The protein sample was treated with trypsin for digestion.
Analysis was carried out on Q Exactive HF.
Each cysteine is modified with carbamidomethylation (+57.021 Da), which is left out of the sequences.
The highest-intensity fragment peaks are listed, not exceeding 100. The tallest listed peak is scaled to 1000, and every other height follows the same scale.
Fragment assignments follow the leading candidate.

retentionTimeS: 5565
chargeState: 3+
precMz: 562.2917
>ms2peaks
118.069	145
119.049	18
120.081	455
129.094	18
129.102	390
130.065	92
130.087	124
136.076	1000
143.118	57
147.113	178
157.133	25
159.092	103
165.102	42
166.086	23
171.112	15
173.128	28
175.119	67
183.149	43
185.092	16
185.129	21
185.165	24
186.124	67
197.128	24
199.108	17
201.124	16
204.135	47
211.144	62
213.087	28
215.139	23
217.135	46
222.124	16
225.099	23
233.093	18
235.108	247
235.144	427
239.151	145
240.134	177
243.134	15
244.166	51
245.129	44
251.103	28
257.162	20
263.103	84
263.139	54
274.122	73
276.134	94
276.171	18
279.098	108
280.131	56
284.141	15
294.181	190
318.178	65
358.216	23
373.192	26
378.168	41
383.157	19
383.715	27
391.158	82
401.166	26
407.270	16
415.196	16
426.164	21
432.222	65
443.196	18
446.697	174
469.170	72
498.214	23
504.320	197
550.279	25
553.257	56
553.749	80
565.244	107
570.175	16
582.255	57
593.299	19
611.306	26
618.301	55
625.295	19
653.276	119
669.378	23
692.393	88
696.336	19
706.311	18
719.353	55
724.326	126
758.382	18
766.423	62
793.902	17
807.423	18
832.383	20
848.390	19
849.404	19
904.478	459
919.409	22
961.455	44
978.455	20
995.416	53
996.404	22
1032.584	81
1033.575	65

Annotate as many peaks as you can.
147.11: y1, 294.18: y2, 407.27: y3, 204.14: y3²⁺, 504.32: y4, 692.39: y6, 807.42: y7, 904.48: y8, 1032.58: y9, 263.14: b2, 378.17: b3, 696.34: b12²⁺, 129.10: y1-H2O, 130.09: y1-NH3, 276.17: y2-H2O, 245.13: b2-H2O, 235.14: a2, 183.15: int. PL-CO, 185.09: int. SP, 211.14: int. PL, 213.09: int. PD, 235.11: int. DF-CO, 251.10: int. YD-CO, 257.16: int. QK, 263.10: int. DF, 276.13: int. FQ, 279.10: int. YD, 358.22: int. PLF, 391.16: int. DFQ, 401.17: int. PDTS, 426.16: int. YDF, 611.31: int. PDTSPL, 120.08: imm F, 136.08: imm Y

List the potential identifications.
VYDFQKPDTSPLFK 99%

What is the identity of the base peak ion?
The peak at m/z 136.076 is imm Y: the immonium ion of tyrosine.